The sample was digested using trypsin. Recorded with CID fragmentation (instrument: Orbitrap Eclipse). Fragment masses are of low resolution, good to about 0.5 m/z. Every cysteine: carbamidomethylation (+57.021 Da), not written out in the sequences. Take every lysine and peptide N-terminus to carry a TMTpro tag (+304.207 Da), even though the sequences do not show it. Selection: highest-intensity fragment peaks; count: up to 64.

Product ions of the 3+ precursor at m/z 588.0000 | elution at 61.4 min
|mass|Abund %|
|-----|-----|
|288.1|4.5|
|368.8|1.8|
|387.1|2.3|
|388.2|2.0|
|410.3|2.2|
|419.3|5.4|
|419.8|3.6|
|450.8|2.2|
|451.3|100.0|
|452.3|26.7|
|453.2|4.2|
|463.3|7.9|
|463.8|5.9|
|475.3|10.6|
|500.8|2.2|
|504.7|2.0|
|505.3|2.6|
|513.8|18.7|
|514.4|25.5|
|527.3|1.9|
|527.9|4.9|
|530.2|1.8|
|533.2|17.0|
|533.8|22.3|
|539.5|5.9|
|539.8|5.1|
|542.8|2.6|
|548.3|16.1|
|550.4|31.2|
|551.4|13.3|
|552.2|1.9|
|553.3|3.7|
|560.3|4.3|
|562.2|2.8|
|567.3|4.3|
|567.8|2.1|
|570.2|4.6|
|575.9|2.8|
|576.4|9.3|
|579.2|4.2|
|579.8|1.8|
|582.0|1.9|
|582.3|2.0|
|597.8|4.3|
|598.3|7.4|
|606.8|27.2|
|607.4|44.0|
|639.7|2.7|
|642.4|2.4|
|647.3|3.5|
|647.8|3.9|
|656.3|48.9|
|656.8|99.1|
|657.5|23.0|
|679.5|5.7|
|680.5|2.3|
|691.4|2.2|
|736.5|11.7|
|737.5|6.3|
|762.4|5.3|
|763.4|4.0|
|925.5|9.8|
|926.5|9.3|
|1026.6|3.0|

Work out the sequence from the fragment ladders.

Precursor: m/z 588.0000; charge: 3+; neutral mass: 1760.978 Da.

From a start of water plus a proton (19.018), the y ions read from the C-terminal end:
y1 451.3: +432.3 = K(+304.21)
y2 550.4: +99.1 = V
y3 679.5: +129.1 = E
y4 736.5: +57.0 = G
Difference between MH+ and the last y ion: 1025.5 = a gap, not read here

b-ion ladder, read starting at the N-terminus, from a single proton (1.007):
b ion 576.4: +575.4 = a gap that may be D + R, after taking off the terminal +304.21 (this step gives no order)
b ion 691.4: +115.0 = D
b ion 762.4: +71.0 = A
b ion 925.5: +163.1 = Y
b ion 1026.6: +101.1 = T

These singly charged ions give only part of the sequence: (575.4 Da)DAYTGEVK.

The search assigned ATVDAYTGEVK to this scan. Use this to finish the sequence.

575.4 = (+304.21)-ATV (calculated 575.360)
Its calculated mass is 1760.981 Da, and the precursor gives 1760.978.

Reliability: high
Ion assignments: 451.3 (y(1)) | 550.4 (y(2)) | 679.5 (y(3)) | 736.5 (y(4)) | 419.3 (y(5)++) | 500.8 (y(6)++) | 576.4 (b(3)) | 691.4 (b(4)) | 762.4 (b(5)) | 925.5 (b(6)) | 463.3 (b(6)++) | 1026.6 (b(7)) | 513.8 (b(7)++) | 606.8 (b(9)++) | 656.8 (b(10)++) | 533.2 (b(8)-H2O++) | 452.3 (y(1) iso1) | 551.4 (y(2) iso1) | 680.5 (y(3) iso1) | 737.5 (y(4) iso1)